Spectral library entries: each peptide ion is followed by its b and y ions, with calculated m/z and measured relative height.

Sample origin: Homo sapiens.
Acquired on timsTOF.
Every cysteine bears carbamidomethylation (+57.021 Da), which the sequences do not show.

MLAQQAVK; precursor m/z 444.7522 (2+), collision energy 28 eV
246.181:10 <y2>
317.218:9 <y3>
444.228:10 <b4>
445.277:11 <y4>
573.336:7 <y5>
643.323:15 <b6>
644.373:100 <y6>
757.457:40 <y7>

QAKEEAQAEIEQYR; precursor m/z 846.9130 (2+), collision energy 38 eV
338.182:66 <y2>
457.241:100 <b4>
586.283:92 <b5>
595.283:75 <y4>
657.320:45 <b6>
708.367:49 <y5>
908.447:81 <y7>
1036.506:73 <y8>
1107.543:81 <y9>
1493.723:75 <y12>

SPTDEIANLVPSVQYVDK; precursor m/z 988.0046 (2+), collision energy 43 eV
401.167:100 <b4>
524.271:46 <y4>
530.209:69 <b5>
643.293:83 <b6>
652.330:49 <y5>
714.330:64 <b7>
828.373:84 <b8>
838.430:51 <y7>
935.483:72 <y8>
941.457:51 <b9>
1034.552:34 <y9>
1040.526:55 <b10>
1147.636:62 <y10>
1261.679:29 <y11>
1332.716:27 <y12>
1614.801:24 <b15>

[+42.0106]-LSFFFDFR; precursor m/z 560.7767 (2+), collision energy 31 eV
243.134:79 <b2>
322.187:100 <y2>
437.214:44 <y3>
537.271:54 <b4>
584.283:34 <y4>
731.351:46 <y5>
878.420:66 <y6>
946.435:47 <b7>
965.452:68 <y7>